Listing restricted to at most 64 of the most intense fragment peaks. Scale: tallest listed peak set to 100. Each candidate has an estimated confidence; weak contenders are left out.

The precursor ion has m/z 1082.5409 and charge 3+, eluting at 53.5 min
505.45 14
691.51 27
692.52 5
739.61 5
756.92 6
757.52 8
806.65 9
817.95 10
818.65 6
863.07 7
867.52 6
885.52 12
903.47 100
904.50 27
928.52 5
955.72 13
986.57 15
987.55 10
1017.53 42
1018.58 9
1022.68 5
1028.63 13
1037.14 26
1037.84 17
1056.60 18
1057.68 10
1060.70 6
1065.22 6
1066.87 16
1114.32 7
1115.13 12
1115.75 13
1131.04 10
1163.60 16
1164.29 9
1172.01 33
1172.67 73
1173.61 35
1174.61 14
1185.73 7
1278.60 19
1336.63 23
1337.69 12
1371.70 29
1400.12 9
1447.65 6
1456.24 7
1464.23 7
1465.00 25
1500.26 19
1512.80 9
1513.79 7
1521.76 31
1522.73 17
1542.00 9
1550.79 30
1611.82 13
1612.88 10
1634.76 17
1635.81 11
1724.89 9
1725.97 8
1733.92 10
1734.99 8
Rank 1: VLK[Carbamidomethyl]C[Carbamidomethyl]ISEVQANNVVLGQYVGNPDGEGEATK - very weak, 35%; else VLKC[Carbamidomethyl]ISE[Carbamidomethyl]VQANNVVLGQYVGNPDGEGEATK - very weak, 25%; else [Carbamidomethyl]-VLKC[Carbamidomethyl]ISEVQANNVVLGQYVGNPDGEGEATK - very weak, 5%
Localization is not certain.
Neutral mass: 3244.601 Da
Fragment matches, taking the likeliest candidate: y5 505.45, y7 691.51, y7 isotope 692.52, b13++ 756.92, b14++ 806.65, y16++ 817.95, b15++ 863.07, y17++ 867.52, y9-H2O 885.52, y9 903.47, y9 isotope 904.50, b17++ 955.72, b8 986.57, b8 isotope 987.55, y10 1017.53, y10 isotope 1018.58, b18++ 1037.14, y11-H2O 1056.60, y11-H2O isotope 1057.68, y21++ 1066.87, b20++ 1115.13, y22++ 1131.04, b21++ 1172.01, y12 1173.61, y12 isotope 1174.61, b10 1185.73, b23++ 1278.60, y13 1336.63, y13 isotope 1337.69, b26++ 1400.12, y14-NH3 1447.65, b27++ 1464.23, b13 1512.80, b13 isotope 1513.79, y15 1521.76, y15 isotope 1522.73, b14 1611.82, b14 isotope 1612.88, y16 1634.76, y16 isotope 1635.81, b15 1724.89, b15 isotope 1725.97, y17 1733.92, y17 isotope 1734.99

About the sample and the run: Species sampled: Homo sapiens. Sample conditions: genotype: G6PD site-specific acetyl-lysine K89; extract: in-gel trypsin digest of G6PD band. Cleaved with trypsin. Setup: LTQ Orbitrap, CID. Fragment tolerance: 0.5 m/z.